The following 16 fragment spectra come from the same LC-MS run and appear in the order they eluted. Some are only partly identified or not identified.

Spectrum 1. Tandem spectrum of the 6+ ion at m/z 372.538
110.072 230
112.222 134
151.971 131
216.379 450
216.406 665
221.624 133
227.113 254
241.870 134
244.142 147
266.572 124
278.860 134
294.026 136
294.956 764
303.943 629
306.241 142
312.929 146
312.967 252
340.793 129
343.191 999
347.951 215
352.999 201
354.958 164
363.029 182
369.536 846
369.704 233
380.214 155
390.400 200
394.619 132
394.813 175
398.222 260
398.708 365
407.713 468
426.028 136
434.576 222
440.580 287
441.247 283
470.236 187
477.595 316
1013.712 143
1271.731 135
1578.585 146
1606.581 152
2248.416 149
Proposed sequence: SRPETGRPRPKGPEGERPAR
Estimated probability: 0.85
Interpreted peaks: 227.113: b2-NH3 | 244.142: b2 | 343.191: y6++ | 369.536: p-H2O^6 | 369.704: p-NH3^6 | 398.708: y7-H2O++ | 407.713: y7++ | 440.580: b12+++ | 470.236: b4

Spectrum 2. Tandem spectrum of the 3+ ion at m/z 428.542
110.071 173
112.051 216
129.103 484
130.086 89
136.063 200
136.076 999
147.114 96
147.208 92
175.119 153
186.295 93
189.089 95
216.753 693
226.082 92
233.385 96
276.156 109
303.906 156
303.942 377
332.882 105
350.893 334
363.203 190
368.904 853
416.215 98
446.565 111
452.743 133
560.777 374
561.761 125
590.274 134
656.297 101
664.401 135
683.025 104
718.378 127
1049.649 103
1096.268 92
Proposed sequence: YSESVKDAQEK
Estimated probability: 0.95
Interpreted peaks: 129.103: y1-H2O | 130.086: y1-NH3 | 136.076: imm Y | 147.114: y1 | 276.156: y2 | 452.743: y8++ | 560.777: y10++ | 590.274: y5 | 718.378: y6

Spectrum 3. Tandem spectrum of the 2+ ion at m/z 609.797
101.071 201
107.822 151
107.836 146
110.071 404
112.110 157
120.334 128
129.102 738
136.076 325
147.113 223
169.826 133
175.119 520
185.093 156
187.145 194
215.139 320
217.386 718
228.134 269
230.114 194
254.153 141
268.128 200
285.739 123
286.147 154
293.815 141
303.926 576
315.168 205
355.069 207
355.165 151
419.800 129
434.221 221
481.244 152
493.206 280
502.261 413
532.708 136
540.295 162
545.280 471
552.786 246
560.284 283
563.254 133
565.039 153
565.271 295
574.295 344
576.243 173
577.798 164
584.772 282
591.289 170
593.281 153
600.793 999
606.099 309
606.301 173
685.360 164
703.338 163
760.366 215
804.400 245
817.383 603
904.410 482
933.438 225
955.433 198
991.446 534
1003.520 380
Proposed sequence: ERELQEQMR
Estimated probability: 0.60
Interpreted peaks: 101.071: imm Q | 175.119: y1 | 286.147: b2 | 434.221: y3 | 545.280: y8++ | 563.254: y4 | 600.793: p-H2O++ | 804.400: y6 | 933.438: y7
Likely interfering peptide: GGISSGGEGVQDR (2+), giving 228.134: b3 | 574.295: y5 | 703.338: y6 | 904.410: y9 | 991.446: y10

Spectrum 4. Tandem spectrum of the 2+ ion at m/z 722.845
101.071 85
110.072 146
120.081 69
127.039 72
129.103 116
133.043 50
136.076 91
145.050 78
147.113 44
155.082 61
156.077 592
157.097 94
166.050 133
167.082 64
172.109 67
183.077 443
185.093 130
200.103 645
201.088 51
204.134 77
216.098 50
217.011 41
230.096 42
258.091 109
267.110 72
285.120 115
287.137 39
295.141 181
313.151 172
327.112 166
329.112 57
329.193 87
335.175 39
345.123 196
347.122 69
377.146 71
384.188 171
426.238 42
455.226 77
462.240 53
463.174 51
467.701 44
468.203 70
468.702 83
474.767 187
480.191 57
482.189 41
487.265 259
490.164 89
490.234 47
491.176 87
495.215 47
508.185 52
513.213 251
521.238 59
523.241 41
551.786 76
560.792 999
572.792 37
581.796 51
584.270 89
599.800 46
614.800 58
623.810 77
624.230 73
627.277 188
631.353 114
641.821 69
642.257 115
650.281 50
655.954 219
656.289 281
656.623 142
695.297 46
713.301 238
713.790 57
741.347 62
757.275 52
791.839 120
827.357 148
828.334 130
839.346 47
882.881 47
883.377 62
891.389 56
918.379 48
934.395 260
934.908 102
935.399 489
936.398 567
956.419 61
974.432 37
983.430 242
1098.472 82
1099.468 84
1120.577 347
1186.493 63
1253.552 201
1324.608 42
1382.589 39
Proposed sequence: not identified
A peptide near this m/z would explain some peaks: C(+57.02)PSYPGSGDGEMGK (2+), giving 147.113: y1 | 204.134: y2 | 258.091: b2 | 335.175: y3 | 345.123: b3 | 508.185: b4 | 521.238: y5 | 934.395: y10

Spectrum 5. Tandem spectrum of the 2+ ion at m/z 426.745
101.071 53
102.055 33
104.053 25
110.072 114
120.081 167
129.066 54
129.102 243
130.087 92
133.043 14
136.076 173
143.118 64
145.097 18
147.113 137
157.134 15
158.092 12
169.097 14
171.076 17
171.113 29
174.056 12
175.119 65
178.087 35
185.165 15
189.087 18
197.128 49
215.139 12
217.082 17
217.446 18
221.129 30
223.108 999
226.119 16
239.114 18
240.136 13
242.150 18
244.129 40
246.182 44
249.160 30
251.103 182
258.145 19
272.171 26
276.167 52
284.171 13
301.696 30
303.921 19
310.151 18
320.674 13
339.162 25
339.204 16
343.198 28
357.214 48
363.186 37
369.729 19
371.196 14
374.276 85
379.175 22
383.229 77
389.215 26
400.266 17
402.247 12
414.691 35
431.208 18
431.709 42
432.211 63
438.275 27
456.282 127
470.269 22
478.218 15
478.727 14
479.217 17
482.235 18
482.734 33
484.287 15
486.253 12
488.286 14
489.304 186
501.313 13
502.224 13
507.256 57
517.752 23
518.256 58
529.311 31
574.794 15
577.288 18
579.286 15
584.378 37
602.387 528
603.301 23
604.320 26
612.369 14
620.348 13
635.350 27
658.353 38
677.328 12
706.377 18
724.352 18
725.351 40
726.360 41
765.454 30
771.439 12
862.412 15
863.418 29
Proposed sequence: no reliable match

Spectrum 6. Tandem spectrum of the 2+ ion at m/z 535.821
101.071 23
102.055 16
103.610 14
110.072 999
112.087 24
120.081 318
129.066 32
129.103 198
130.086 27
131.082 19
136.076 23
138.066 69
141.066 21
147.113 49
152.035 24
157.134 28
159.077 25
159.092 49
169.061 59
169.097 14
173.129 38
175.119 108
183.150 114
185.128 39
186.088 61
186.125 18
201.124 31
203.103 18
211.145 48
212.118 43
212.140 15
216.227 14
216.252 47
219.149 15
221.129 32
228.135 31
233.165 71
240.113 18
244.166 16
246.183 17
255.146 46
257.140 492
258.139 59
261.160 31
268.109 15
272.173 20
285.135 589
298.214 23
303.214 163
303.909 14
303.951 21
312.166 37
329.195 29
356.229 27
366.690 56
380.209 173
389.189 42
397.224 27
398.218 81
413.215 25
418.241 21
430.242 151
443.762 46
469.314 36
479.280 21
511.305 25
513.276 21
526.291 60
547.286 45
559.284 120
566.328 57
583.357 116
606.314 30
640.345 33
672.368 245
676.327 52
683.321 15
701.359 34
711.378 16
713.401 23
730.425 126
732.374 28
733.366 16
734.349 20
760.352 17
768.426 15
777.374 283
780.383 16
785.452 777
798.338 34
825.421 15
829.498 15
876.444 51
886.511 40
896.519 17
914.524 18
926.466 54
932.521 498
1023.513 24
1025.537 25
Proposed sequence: unassigned
A peptide near this m/z would explain some peaks: KGVAINFVTEEDKR (3+), giving 175.119: y1 | 186.125: b2 | 303.214: y2 | 356.229: b4 | 418.241: y3 | 469.314: b5 | 547.286: y4 | 583.357: b6 | 676.327: y5 | 730.425: b7 | 777.374: y6 | 829.498: b8 | 876.444: y7 | 1023.513: y8

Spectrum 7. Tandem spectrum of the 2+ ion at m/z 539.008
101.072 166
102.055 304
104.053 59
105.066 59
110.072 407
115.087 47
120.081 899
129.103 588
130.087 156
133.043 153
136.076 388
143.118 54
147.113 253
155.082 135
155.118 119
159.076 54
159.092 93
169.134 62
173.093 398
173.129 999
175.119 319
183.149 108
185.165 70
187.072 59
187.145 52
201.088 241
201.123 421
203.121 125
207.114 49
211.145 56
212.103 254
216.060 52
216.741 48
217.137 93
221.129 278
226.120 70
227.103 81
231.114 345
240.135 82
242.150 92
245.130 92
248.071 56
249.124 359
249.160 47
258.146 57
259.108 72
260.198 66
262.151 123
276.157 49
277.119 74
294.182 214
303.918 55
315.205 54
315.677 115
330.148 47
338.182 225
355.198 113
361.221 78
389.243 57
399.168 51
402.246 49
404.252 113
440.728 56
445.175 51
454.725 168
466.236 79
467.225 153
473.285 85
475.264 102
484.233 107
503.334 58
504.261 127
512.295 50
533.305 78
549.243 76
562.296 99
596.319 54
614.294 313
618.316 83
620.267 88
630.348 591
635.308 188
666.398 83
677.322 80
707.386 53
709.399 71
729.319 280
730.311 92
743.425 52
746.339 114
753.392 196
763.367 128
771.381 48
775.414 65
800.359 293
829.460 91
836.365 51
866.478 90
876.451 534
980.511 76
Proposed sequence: not identified

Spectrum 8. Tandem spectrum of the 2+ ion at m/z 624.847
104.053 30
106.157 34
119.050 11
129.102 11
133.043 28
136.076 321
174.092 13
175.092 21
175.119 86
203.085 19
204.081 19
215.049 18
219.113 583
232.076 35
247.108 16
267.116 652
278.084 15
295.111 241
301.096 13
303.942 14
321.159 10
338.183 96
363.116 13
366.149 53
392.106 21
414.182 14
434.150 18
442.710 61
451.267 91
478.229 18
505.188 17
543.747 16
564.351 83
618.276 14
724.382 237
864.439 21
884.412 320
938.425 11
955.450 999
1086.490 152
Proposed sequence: unidentified
A peptide near this m/z would explain some peaks: YMAC(+57.02)C(+57.02)LLYR (2+), giving 175.119: y1 | 295.111: b2 | 338.183: y2 | 366.149: b3 | 451.267: y3 | 564.351: y4 | 724.382: y5 | 884.412: y6 | 955.450: y7 | 1086.490: y8

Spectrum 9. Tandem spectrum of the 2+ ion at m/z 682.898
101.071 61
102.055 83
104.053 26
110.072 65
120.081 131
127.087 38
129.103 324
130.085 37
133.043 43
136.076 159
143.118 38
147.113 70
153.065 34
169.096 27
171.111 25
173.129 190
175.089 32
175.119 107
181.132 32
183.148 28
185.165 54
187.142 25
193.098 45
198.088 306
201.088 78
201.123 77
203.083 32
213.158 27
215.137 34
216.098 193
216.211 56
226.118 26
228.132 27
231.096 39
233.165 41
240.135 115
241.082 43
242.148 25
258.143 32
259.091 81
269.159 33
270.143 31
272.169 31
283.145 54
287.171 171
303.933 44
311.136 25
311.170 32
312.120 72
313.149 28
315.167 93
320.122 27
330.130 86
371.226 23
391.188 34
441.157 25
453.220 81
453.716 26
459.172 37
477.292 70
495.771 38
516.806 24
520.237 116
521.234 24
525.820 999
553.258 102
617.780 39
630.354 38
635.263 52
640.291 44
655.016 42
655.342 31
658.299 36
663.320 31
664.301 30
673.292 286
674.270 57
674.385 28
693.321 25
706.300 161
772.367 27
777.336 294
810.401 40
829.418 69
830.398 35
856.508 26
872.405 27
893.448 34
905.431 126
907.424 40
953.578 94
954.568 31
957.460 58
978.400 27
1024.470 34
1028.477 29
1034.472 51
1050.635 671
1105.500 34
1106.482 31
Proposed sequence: GSAVPPSTVLLAPR
Estimated probability: 0.90
Interpreted peaks: 175.119: y1 | 198.088: b3-H2O | 216.098: b3 | 240.135: int SAV-H2O | 258.143: int SAV | 272.169: y2 | 287.171: a4 | 315.167: b4 | 477.292: y9++ | 525.820: y10++ | 674.385: p-NH3++ | 953.578: y9 | 1050.635: y10

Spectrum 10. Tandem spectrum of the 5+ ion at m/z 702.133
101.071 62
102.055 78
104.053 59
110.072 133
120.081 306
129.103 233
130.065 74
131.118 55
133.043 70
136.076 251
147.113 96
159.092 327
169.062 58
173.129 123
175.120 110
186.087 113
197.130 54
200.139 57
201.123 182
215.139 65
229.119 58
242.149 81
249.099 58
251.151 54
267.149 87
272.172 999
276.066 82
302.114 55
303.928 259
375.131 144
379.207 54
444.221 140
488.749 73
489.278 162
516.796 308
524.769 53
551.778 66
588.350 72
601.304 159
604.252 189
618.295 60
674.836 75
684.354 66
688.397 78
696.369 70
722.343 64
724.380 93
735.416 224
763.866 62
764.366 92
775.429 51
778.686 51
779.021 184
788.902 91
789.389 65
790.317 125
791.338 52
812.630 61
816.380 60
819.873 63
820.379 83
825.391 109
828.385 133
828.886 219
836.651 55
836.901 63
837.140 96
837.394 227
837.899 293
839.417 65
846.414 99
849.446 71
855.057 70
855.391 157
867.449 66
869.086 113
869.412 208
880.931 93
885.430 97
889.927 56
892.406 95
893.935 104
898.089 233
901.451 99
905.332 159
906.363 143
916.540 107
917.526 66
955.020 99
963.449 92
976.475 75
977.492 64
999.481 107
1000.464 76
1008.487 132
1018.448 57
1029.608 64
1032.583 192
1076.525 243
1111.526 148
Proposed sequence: none found

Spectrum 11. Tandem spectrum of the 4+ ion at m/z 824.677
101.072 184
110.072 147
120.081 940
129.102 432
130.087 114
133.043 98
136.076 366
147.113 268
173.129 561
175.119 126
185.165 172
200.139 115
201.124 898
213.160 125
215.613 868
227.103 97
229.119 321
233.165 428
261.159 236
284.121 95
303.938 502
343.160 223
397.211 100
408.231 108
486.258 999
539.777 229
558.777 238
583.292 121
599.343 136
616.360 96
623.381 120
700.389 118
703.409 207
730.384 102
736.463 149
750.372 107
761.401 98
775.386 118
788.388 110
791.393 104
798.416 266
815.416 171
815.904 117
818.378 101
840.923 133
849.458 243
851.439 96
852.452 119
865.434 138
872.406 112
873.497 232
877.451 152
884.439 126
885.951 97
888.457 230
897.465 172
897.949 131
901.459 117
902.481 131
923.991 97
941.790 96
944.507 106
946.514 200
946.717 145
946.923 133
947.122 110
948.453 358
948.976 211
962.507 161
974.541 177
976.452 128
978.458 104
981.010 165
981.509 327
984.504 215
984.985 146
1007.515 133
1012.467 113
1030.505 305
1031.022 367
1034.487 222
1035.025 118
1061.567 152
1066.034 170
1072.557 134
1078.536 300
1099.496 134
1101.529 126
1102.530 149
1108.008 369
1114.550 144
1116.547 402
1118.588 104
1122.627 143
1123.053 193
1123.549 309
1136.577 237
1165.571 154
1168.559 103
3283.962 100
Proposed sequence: GSGLGLHGAVPDIGVKGPSFNVASPESDFGVSLK
Estimated probability: 0.60
Interpreted peaks: 110.072: imm H | 120.081: imm F | 129.102: y1-H2O | 130.087: y1-NH3 | 147.113: y1 | 539.777: y10++ | 583.292: y11++ | 798.416: b18-NH3++ | 815.416: b26+++ | 849.458: b10 | 852.452: y8 | 923.991: b20++ | 946.514: b11 | 981.010: b21++ | 981.509: b21++ isotope | 1078.536: y10 | 1165.571: y11

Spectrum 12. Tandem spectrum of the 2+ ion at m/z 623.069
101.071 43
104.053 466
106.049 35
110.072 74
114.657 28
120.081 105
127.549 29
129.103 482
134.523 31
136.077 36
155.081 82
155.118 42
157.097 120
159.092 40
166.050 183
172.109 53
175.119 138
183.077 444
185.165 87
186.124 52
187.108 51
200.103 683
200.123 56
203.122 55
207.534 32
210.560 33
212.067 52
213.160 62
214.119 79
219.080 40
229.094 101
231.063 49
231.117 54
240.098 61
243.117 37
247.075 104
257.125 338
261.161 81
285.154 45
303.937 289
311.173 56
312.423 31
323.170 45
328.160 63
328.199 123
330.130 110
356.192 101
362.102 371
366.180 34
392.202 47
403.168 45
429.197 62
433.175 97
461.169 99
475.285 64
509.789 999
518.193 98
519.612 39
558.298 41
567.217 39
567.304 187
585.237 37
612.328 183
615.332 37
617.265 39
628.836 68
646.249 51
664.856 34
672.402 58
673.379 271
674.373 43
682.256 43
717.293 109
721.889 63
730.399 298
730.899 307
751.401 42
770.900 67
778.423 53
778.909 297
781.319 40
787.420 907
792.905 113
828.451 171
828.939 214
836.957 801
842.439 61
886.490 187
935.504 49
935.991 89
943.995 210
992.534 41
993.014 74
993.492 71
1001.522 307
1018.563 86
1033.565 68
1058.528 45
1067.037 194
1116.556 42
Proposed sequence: unidentified

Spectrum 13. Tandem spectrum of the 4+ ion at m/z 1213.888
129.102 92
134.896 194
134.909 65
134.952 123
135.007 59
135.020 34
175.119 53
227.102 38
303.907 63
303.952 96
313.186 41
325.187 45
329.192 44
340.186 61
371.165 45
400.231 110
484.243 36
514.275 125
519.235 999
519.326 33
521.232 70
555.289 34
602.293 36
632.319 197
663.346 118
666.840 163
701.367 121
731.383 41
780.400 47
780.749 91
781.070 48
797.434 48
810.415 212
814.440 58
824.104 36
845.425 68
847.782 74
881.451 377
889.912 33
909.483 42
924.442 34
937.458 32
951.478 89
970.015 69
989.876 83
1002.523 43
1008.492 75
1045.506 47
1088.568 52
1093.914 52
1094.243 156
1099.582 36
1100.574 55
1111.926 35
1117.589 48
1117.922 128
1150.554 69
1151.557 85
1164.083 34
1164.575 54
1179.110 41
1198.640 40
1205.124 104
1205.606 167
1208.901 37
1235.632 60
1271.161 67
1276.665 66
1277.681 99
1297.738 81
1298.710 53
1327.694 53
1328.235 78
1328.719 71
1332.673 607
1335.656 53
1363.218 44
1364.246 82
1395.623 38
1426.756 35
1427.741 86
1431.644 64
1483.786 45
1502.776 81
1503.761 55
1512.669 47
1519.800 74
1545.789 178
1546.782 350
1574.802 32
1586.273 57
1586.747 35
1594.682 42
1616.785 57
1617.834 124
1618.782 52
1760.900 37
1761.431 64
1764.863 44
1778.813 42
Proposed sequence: no peptide assigned

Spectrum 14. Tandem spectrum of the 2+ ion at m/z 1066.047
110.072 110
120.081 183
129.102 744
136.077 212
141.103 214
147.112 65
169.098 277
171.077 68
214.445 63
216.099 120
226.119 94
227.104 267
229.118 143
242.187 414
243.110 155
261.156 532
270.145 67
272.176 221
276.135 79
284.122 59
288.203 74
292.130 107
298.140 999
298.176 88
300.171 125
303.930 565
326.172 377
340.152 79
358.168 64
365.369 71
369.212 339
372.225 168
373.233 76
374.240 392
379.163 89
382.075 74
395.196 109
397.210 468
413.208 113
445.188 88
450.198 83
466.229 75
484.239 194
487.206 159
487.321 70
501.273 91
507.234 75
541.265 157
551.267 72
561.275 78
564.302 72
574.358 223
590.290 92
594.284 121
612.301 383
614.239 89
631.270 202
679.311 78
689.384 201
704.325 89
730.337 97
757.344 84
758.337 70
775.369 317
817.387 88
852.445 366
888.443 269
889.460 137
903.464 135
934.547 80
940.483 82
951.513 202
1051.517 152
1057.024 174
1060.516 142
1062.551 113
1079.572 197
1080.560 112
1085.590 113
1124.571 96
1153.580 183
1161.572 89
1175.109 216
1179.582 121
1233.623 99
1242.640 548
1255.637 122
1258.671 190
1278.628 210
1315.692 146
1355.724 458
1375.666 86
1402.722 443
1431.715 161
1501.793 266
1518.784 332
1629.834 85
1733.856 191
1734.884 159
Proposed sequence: unknown
A peptide near this m/z would explain some peaks: AMNQWVSGPAYYVEYLIK (2+), giving 147.112: y1 | 445.188: b4 | 631.270: b5 | 730.337: b6 | 1258.671: y10 | 1315.692: y11 | 1402.722: y12 | 1501.793: y13

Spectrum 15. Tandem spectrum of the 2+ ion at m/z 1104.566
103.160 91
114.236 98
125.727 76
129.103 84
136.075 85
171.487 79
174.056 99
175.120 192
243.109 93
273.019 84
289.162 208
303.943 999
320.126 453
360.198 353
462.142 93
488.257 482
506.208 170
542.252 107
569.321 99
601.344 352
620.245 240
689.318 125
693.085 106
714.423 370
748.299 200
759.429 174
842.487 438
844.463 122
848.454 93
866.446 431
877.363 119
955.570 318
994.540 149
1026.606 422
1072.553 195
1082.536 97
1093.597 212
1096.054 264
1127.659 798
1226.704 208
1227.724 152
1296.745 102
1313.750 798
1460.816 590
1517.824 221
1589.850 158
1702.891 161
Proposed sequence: none found

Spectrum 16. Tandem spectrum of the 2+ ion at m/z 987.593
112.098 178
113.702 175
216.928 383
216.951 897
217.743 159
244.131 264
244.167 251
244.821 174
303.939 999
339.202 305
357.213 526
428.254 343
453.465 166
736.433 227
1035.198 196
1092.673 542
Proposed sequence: no confident match

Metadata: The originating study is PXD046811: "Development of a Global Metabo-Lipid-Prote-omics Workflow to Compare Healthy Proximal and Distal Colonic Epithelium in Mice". The origin of the sample is Mus musculus. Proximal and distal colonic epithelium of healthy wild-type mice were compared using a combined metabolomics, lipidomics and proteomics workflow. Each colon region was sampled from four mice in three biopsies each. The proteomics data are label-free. Recorded for this sample: genotype: wild type; health: healthy. The enzyme used for digestion was trypsin. Measured on Q Exactive HF-X (HCD).